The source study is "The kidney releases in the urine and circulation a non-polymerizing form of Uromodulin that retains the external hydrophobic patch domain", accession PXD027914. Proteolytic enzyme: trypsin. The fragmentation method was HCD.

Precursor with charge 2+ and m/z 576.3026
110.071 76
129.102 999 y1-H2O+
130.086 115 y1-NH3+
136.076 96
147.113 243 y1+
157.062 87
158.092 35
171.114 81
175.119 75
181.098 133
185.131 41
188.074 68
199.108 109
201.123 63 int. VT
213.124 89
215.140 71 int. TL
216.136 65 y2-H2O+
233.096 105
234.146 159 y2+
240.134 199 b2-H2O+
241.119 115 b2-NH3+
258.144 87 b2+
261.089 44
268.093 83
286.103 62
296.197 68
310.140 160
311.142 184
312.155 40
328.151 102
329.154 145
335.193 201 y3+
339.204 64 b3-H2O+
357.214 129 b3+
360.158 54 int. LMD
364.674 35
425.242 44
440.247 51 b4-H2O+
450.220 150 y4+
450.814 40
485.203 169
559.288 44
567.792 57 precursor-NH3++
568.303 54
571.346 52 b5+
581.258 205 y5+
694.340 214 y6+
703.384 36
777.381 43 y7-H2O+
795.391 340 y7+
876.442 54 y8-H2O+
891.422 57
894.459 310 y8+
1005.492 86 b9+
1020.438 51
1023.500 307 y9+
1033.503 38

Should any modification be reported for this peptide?
Modifications to report: none.

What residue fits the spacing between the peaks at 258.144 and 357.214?
That is a gap of 99.070, so it matches valine (V) (residue mass 99.068).

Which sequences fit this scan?
KEVTLMDTSK [almost certain, 99%]

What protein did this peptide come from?
Ephrin type-A receptor 1 (EPHA1, P21709), residues 26 to 35.